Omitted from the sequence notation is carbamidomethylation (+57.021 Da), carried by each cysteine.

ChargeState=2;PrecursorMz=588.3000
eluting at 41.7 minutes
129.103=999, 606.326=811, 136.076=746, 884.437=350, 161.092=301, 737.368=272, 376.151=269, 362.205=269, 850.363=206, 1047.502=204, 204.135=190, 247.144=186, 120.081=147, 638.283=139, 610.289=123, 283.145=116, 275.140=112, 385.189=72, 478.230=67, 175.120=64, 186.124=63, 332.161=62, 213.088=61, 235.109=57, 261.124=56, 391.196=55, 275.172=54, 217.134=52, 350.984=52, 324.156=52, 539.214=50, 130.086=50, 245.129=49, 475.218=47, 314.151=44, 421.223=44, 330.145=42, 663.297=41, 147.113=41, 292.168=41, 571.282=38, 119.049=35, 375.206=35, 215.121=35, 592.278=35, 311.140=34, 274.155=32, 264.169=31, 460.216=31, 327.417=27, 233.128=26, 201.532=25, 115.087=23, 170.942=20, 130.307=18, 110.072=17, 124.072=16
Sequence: KYFMPFSAGK
Posterior probability: 99%
Modifications: none
Monoisotopic mass: 1174.5845 Da
Mass error: +0.8 ppm
Intensity explained: 68%
Organism: Homo sapiens
Order taken from the database: P5-F6
Peak identities:
  120.081 imm(F)
  129.103 y(1)-H2O
  130.086 y(1)-NH3
  136.076 imm(Y)
  147.113 y(1)
  186.124 y(2)-H2O
  204.135 y(2)
  217.134 PF-CO internal
  235.109 FS internal
  245.129 PF internal
  264.169 a(2)
  274.155 b(2)-H2O
  275.140 b(2)-NH3
  275.172 y(3)
  283.145 YF-CO internal
  292.168 b(2)
  311.140 YF internal
  314.151 PFS-H2O internal
  332.161 PFS internal
  362.205 y(4)
  421.223 b(3)-H2O
  606.326 y(6)
  737.368 y(7)
  884.437 y(8)
  1047.502 y(9)

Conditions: Sample from Homo sapiens. Fragmentation was carried out by HCD.